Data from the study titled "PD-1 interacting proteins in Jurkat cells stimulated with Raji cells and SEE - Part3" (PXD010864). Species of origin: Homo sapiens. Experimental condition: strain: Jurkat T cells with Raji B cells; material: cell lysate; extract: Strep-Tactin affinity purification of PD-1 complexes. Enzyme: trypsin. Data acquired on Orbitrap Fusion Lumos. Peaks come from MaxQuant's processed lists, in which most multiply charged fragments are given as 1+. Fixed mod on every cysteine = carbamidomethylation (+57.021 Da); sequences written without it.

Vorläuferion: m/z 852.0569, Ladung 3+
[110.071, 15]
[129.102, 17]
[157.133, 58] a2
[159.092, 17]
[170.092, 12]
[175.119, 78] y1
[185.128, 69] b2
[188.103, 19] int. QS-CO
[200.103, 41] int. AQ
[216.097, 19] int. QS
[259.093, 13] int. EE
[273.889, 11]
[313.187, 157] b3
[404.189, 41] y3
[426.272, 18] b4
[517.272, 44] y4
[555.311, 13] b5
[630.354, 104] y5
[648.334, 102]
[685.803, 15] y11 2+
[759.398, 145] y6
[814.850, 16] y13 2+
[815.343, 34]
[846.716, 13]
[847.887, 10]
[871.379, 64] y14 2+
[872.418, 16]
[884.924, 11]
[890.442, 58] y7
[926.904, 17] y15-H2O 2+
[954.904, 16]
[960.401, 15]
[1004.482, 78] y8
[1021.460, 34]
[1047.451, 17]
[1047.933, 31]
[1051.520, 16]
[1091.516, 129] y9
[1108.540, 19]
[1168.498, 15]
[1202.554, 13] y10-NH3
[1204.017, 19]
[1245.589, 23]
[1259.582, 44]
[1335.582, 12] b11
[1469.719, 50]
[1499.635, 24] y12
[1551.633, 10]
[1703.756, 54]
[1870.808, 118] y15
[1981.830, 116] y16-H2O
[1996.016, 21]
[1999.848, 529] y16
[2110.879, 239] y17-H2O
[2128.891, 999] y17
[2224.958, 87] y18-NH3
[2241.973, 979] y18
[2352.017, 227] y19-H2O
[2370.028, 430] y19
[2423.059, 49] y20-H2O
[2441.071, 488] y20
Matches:
1. IAQLEEELEEEQSNMELLNDR and a sodium ion in place of a proton (+21.982 Da), position not fixed by the fragments (high)
Protein: Myosin-10 (MYH10, P35580); Position in protein: 1738-1758; Taxon: Homo sapiens